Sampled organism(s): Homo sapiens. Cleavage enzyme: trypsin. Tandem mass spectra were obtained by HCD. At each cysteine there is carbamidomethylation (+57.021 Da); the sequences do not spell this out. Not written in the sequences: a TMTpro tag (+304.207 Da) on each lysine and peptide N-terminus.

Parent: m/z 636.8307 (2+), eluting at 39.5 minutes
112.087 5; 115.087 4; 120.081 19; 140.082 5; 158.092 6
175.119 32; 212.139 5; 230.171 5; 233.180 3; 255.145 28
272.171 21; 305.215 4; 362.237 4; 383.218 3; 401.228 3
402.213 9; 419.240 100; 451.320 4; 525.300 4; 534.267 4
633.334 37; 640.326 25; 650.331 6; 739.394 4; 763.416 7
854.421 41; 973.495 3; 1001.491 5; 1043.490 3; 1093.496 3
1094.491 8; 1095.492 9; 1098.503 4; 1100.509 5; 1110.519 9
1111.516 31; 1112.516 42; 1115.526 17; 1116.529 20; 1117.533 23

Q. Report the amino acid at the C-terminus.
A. Arginine, written R.

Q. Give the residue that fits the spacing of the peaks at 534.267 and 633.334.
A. The distance between the peaks is 99.067, which fits the residue mass of valine (V), 99.068.

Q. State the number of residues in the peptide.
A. Residue count: 8.

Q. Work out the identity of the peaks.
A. 175.119 is y1+ +R, 272.171 is y2+ +P, 419.240 is y3+ +F, 534.267 is y4+ +D, 633.334 is y5+ +V, 362.237 is b1+ +G, 525.300 is b2+ +Y, 640.326 is b3+ +D, 739.394 is b4+ +V, 854.421 is b5+ +D, 1001.491 is b6+ +F, 158.092 is y1-NH3+, 255.145 is y2-NH3+, 401.228 is y3-H2O+, 402.213 is y3-NH3+, 973.495 is a6+, 112.087 is R-NH3 immonium, 120.081 is F immonium, 305.215 is whole tag

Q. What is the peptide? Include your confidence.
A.
1. GYDVDFPR (99%)

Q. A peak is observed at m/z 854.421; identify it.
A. m/z 854.421 is labelled b5+, which refers to the first 5 residues (GYDVD), charge 1+.